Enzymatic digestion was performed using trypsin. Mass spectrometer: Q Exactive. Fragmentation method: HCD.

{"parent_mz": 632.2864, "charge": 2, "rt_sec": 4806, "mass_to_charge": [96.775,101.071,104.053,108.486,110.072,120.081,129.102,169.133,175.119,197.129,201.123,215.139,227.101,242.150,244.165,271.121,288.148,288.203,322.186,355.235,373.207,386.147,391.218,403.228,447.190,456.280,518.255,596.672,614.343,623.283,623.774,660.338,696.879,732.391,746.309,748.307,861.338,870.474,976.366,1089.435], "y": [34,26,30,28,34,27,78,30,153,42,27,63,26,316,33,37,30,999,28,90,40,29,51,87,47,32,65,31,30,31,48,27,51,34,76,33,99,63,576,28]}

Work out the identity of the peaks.
104.053 [M immonium] | 175.119 [y1] | 271.121 [b2-NH3] | 288.148 [b2] | 288.203 [y2] | 386.147 [b3-NH3] | 403.228 [y3] | 518.255 [y4] | 623.283 [precursor-H2O++] | 623.774 [precursor-NH3++] | 746.309 [b6] | 748.307 [y6] | 861.338 [b7] | 976.366 [b8] | 1089.435 [b9]

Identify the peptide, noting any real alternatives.
MRDLDDDDLR (very strong, 99%)

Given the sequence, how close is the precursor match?
Theoretical m/z 632.2853; mass error +1.7 ppm.